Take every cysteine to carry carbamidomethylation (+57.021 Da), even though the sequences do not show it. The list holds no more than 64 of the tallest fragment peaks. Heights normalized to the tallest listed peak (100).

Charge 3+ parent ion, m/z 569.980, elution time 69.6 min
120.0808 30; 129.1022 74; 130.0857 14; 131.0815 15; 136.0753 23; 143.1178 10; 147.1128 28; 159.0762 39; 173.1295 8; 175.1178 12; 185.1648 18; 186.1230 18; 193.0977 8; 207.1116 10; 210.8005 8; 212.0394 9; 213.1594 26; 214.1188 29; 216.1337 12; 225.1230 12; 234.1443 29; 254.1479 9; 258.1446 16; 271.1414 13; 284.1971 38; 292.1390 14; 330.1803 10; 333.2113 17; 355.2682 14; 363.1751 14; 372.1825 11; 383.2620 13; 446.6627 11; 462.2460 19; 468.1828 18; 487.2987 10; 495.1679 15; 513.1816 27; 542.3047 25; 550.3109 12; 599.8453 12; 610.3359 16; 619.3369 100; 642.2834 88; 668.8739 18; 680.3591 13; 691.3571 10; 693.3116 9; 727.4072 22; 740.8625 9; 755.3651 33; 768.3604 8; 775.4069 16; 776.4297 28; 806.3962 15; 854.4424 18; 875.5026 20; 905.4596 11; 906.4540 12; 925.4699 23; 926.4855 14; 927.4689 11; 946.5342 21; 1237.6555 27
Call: TGVNVPGHAVACIVVSK
Match confidence: 99%
Molecular formula: C74H126N22O22S
Monoisotopic mass: 1706.9138 Da
Precursor neutral mass: 1706.918 Da
Residues the ladder does not order: T1-G2, P6-G7, A11-V14
Explained peaks:
y1-18	129.1022
y1-17	130.0857
a2	131.0815
y1	147.1128
b2	159.0762
y2-18	216.1337
y2	234.1443
internal VPG	254.1479
b3	258.1446
internal GVN	271.1414
internal PGH	292.1390
y3	333.2113
internal PGHA	363.1751
b4	372.1825
internal PGHAV	462.2460
y10(2+)	542.3047
y12-18(2+)	610.3359
y12(2+)	619.3369
y13(2+)	668.8739
y7	776.4297
y8	875.5026
y9	946.5342
y12	1237.6555

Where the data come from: The sample originates from Bacillus atrophaeus ATCC 9372. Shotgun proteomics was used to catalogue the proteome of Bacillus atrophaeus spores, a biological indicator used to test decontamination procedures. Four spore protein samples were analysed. The protease here was trypsin. The measurements were made on Q Exactive HF.